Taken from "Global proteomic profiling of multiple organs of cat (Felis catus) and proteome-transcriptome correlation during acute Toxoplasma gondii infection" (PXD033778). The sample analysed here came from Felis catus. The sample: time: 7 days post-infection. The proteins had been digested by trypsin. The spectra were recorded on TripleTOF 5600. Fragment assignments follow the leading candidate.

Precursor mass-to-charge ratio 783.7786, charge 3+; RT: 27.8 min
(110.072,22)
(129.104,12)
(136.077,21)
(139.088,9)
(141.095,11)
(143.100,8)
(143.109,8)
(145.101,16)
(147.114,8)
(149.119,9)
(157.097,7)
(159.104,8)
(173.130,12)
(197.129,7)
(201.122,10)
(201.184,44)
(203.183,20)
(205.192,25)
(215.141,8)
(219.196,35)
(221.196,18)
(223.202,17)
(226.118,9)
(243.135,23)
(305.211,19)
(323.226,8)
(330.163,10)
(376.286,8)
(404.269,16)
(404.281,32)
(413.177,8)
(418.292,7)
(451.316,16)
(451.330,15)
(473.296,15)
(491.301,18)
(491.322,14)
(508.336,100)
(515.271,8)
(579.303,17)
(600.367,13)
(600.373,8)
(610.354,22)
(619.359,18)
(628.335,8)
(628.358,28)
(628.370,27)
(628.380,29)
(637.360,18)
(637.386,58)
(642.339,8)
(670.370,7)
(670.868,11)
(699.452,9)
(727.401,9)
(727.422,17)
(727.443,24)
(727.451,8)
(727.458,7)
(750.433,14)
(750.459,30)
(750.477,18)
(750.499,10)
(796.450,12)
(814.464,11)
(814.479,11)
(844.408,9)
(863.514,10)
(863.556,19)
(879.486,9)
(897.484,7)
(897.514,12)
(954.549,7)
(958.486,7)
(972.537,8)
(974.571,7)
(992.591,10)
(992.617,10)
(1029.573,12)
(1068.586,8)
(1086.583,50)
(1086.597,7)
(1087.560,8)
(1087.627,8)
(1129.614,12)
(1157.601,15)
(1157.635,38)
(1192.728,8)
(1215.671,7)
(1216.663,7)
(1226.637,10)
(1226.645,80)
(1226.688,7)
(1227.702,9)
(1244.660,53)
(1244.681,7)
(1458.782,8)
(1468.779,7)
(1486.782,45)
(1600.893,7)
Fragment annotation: 508.336 is y2, 1226.645 is b11-H2O, 637.386 is y3, 1244.660 is b11, 1086.583 is b9, 1486.782 is b13, 1157.635 is b10, 404.281 is b1, 750.459 is y4, 628.370 is b3, 727.443 is b4, 243.135 is internal-LE, 610.354 is b3-H2O, 110.072 is imm H, 863.556 is y5, 305.211 is tag ion, 451.316 is y1, 473.296 is b2-H2O, 491.322 is b2, 173.130 is internal-SL-CO, 897.514 is b6-H2O, 1029.573 is b8, 796.450 is b5-H2O, 814.479 is b5, 670.868 is b12-H2O^2 13C, 201.122 is internal-SL, 992.591 is y6, 699.452 is a4, 600.373 is a3, 1068.586 is b9-H2O, 1192.728 is y8, 215.141 is internal-LE-CO, 972.537 is b7, 1458.782 is a13, 376.286 is a1, 1216.663 is a11, 954.549 is b7-H2O, 974.571 is y6-H2O, 670.370 is b12-H2O^2, 1468.779 is b13-H2O
Suggested sequence: [iTRAQ8plex]-VSHVSTGGGASLELLEGK[iTRAQ8plex]
Posterior probability: 99%
Modifications: an iTRAQ 8-plex tag on the N-terminus and an iTRAQ 8-plex tag on K18; Elemental formula: C88[13C]14H173N27[15N]2O33; Mass error: -0.9 ppm; Matched intensity: 54%; Bond coverage: 16 of 17; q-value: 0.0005; From protein: Phosphoglycerate kinase (PGK1, A0ABI7VS79); Location: 389-406; Protein's organism: Felis catus; Observed mass: 2348.314 Da; Order taken from the database: T6-G7